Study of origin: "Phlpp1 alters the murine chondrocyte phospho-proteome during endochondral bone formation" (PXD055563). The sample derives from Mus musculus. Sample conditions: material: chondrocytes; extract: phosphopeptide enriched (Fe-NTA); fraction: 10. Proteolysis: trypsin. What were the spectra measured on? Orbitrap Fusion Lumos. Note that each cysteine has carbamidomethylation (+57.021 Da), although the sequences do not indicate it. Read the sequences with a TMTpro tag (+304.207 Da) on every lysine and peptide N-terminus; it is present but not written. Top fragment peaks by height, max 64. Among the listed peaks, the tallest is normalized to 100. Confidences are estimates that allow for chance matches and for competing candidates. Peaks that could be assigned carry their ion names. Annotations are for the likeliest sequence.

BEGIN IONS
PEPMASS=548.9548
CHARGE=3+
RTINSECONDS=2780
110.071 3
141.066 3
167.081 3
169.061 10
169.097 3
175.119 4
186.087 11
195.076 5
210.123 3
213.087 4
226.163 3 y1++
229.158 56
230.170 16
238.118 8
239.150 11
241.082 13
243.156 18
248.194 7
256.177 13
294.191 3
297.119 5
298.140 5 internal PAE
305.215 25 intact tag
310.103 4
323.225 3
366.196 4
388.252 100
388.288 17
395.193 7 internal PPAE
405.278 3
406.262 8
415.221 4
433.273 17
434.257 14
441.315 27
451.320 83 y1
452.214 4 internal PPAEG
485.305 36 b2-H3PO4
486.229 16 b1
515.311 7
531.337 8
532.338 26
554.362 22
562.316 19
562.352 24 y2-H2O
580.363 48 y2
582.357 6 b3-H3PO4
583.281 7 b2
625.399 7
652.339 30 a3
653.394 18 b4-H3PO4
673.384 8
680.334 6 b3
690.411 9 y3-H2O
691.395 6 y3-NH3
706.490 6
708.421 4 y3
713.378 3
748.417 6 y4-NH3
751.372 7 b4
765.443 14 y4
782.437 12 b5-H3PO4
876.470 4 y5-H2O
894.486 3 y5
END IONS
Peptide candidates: {"T[+79.9663]PPAEGQEK": "confident, 99%"}
Precursor mass error: +0.5 ppm
Explained intensity: 43%
Cleavages seen: 8 of 8
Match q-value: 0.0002
Source protein: Translin-associated protein X (Tsnax, Q9QZE7)
Organism: Mus musculus
Neutral mass: 1643.843 Da